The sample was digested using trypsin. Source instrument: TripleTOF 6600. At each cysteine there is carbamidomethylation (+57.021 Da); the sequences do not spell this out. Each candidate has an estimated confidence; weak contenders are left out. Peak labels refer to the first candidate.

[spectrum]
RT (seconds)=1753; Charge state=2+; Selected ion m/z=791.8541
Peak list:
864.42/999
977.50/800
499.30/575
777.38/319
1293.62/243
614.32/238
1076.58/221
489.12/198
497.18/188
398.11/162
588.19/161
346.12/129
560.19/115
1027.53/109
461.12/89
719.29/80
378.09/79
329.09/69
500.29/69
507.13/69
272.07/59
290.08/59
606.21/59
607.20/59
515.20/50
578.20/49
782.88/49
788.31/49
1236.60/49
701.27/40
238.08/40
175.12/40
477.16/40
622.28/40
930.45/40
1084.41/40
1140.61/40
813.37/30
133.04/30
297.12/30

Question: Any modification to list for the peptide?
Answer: No, none.

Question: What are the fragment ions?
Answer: y1 (175.12), b2-H2O (272.07), b2 (290.08), b3-H2O (329.09), int(CGC) (378.09), int(CGCV) (477.16), b4-H2O (489.12), y4 (499.30), b4 (507.13), a5 (578.20), b5-H2O (588.19), b5 (606.21), y5 (614.32), b6-H2O (701.27), b6 (719.29), y6 (777.38), b7-H2O (788.31), y7 (864.42), y8 (977.50), y9 (1076.58), b9 (1084.41), y10 (1236.60), y11 (1293.62)

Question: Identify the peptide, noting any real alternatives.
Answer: ECGCVLSYDPNLR
Confidence: 99%
Other candidates: none in contention

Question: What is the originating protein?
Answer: fructokinase (CEY00_Acc27996, A0A2R6PM35), residues 150 to 162 (shared; other genes: 1).